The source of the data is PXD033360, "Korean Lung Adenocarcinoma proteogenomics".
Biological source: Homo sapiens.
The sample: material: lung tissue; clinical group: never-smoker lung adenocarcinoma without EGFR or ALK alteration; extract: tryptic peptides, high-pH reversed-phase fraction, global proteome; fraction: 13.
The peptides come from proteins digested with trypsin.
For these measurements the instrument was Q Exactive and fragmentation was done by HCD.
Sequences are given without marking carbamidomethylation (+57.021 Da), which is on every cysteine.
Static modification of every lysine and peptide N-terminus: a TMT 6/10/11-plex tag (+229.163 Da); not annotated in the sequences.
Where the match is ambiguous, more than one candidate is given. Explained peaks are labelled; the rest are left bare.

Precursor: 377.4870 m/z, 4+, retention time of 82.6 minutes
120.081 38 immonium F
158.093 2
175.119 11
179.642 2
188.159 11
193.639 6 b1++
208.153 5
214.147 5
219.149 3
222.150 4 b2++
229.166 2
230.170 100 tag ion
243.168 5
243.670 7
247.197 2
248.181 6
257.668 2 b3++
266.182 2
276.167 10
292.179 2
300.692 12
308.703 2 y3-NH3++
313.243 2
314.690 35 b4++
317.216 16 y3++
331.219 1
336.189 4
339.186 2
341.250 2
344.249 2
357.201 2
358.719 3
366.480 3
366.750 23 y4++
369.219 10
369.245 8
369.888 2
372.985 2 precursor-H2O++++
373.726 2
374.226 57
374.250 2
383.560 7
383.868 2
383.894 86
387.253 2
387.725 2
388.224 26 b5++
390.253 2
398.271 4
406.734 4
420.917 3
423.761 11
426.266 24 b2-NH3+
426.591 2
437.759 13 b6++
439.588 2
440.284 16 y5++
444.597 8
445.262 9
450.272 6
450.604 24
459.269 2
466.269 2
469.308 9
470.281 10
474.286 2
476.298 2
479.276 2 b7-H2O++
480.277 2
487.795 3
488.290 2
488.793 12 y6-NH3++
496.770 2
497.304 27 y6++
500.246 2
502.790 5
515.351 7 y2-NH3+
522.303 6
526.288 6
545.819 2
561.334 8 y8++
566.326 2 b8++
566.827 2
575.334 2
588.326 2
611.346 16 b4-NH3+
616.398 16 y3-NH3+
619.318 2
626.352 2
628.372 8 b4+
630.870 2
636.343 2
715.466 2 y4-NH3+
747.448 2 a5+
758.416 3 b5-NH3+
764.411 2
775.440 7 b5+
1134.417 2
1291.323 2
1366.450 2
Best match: RGANFVTRK
Confidence: high, 99%
Formula: C61[13C]8H117N19[15N]2O16; Monoisotopic mass: 1505.9196 Da; Mass error: -0.5 ppm; Share of listed intensity explained: 49%; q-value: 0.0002; Protein: GDP-mannose 4,6 dehydratase (GMDS, O60547); Position in protein: 214-222; Measured neutral mass: 1505.919 Da; Order not shown by the fragments: T7-R8